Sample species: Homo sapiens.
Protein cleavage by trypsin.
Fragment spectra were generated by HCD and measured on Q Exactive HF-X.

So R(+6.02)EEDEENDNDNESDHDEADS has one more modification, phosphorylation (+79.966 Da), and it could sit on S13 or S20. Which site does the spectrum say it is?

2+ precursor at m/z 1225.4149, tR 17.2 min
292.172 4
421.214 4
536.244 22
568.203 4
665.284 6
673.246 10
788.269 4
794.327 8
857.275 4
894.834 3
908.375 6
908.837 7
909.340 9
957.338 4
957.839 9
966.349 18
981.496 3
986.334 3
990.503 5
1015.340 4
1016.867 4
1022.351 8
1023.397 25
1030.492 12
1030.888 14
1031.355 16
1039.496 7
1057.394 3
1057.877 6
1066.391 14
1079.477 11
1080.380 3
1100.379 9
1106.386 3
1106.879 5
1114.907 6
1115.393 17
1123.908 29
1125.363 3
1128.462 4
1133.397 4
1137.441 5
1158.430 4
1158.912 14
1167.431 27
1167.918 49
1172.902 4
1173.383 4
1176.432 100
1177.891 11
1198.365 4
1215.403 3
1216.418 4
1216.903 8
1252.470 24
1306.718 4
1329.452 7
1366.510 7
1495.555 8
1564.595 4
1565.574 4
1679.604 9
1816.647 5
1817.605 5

With the modification on S13 there is a fit to y6 at 673.246, y7 at 788.269 and b18(2+) at 1115.393; with it on S20 there is not. Site = S13; peptide = R(+6.02)EEDEENDNDNES(+79.97)DHDEADS.

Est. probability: 99%
Fragment matches: 292.172 = b2, 421.214 = b3, 536.244 = b4, 665.284 = b5, 673.246 = y6, 788.269 = y7, 794.327 = b6, 908.375 = b7, 908.837 = b15-H3PO4(2+), 909.340 = b15-H3PO4(2+) 13C, 966.349 = b16-H3PO4(2+), 986.334 = y9-H3PO4, 1015.340 = b16(2+), 1023.397 = b8, 1066.391 = b18-H3PO4(2+), 1100.379 = y10-H3PO4, 1106.386 = b18-H2O(2+), 1106.879 = b18-NH3(2+), 1115.393 = b18(2+), 1123.908 = b19-H3PO4(2+), 1137.441 = b9, 1172.902 = b19(2+), 1176.432 = p-H3PO4(2+), 1198.365 = y10, 1215.403 = y11-H3PO4, 1216.418 = p-H2O(2+), 1216.903 = p-NH3(2+), 1252.470 = b10, 1329.452 = y12-H3PO4, 1366.510 = b11, 1495.555 = b12, 1564.595 = b13-H3PO4, 1679.604 = b14-H3PO4, 1816.647 = b15-H3PO4